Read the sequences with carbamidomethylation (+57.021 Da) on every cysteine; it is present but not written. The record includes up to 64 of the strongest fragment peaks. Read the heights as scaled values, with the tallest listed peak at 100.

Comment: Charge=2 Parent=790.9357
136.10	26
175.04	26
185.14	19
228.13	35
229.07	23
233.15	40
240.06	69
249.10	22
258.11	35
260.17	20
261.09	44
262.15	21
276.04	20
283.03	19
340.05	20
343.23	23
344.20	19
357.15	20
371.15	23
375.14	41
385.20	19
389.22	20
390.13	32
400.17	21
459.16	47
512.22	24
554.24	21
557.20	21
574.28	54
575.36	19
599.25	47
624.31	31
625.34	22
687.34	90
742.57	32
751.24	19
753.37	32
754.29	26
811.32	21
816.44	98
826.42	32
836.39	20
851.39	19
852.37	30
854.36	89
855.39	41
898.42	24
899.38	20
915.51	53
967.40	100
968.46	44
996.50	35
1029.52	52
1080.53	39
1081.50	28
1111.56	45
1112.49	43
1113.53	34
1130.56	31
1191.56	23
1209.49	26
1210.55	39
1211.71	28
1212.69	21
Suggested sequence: GSIIVDGINLSHDLK, probability 99%
Modifications: none; Formula: C69H117N19O23; Bond coverage: 9 of 14; Source protein: ABC transporter related (Tery_2001, Q113S4); Protein positions: 74-88; Precursor neutral mass: 1579.857 Da; Order taken from the database: G1-I3, G7-I8, N9-L10, L14-K15
Annotated peaks:
260.17	y2
375.14	y3
512.22	y4
599.25	y5
826.42	y7
996.50	y9
1111.56	y10
1210.55	y11
258.11	b3
371.15	b4
357.15	y3-H2O
240.06	b3-H2O
624.31	b7-H2O
851.39	b9-H2O
343.23	a4
557.20	a6
1211.71	y11 iso1

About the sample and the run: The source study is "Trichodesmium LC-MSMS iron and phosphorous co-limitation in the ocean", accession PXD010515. organism=Trichodesmium erythraeum IMS101. Experimental condition: strain: IMS101. Protein cleavage by trypsin. Mass spectrometer: Orbitrap Fusion. Fragment tolerance: 0.5 m/z.